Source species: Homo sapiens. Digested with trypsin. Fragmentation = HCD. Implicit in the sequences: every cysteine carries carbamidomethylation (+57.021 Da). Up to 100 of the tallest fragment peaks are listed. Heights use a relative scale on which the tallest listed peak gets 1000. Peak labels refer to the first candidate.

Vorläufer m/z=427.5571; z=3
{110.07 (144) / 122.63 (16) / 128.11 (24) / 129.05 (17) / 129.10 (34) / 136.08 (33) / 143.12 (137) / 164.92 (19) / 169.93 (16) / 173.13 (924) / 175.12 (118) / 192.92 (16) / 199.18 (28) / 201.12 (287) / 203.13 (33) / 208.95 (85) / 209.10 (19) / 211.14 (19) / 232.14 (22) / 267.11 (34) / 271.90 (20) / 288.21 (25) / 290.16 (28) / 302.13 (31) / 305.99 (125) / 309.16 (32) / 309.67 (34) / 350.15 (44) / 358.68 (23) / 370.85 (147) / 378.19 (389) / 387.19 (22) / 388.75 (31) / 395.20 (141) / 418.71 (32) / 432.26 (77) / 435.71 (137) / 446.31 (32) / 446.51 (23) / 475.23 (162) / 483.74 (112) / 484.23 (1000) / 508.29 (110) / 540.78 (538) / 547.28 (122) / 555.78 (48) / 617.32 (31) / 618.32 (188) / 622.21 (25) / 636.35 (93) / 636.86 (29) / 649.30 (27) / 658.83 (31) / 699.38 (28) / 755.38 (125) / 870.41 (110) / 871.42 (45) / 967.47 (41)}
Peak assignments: y1 +R (175.12); y3 +KE (432.26); y4 +D (547.28); y5 +A (618.32); y6 +H (755.38); y6^2 (378.19); y7 +N(deam) (870.41); y7^2 (435.71); y8 +P (967.47); y8^2 (484.23); y9^2 +I (540.78); b2 +SI (201.12); y8-18^2 (475.23); a2 (173.13); internal HA (209.10); internal IP (211.14); internal PN(deam)H (350.15); immonium H (110.07)
Ranking: {"SIIPN(deam)HADKER": 0.99}
Mass error: -2.0 ppm; Share of listed intensity explained: 71%; Bonds covered: 8 of 10; Protein match: Dual specificity protein phosphatase 7 (DUSP7, Q16829); Residues: 113-123; Protein's organism: Homo sapiens; Neutral mass: 1279.649 Da